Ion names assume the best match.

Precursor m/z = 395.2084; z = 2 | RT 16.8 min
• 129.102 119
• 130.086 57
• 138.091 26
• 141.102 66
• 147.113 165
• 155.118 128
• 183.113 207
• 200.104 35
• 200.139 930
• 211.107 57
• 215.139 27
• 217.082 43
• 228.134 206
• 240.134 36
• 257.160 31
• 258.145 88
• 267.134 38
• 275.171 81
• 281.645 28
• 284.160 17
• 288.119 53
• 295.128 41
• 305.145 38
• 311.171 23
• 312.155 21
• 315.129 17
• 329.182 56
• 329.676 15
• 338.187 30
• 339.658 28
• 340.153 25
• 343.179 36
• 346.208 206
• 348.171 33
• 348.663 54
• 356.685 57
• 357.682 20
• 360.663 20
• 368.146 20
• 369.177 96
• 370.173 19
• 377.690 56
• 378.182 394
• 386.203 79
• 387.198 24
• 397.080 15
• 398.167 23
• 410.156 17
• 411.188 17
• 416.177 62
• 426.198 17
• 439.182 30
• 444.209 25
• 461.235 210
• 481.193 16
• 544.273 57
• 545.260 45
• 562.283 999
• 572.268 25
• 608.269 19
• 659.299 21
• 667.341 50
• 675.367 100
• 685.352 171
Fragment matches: 147.113 y1, 275.171 y2, 346.208 y3, 461.235 y4, 562.283 y5, 281.645 y5++, 675.367 y6, 338.187 y6++, 228.134 b2, 329.182 b3, 444.209 b4, 129.102 y1-H2O, 130.086 y1-NH3, 257.160 y2-H2O, 258.145 y2-NH3, 544.273 y5-H2O, 545.260 y5-NH3, 329.676 y6-NH3++, 211.107 b2-NH3, 311.171 b3-H2O, 312.155 b3-NH3, 426.198 b4-H2O, 200.139 a2, 386.203 prec-H2O++, 200.104 internal AQ, 215.139 internal LT, 217.082 internal TD, 288.119 internal TDA, 315.129 internal DAQ, 416.177 internal TDAQ
Hits:
* NLTDAQK (almost certain, 99%)
Modifications: none | Elemental formula: C32H56N10O13 | Monoisotopic mass: 788.4028 Da | Precursor error: -0.7 ppm | Cleavages seen: 6 of 6 | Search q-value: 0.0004 | Organism: Escherichia coli | Neutral mass: 788.402 Da | Peptide ends: one end was not made by the enzyme

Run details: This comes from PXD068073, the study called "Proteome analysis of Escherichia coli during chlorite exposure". Taxon: Escherichia coli. Digestion protease: trypsin. Instrument = Orbitrap Astral.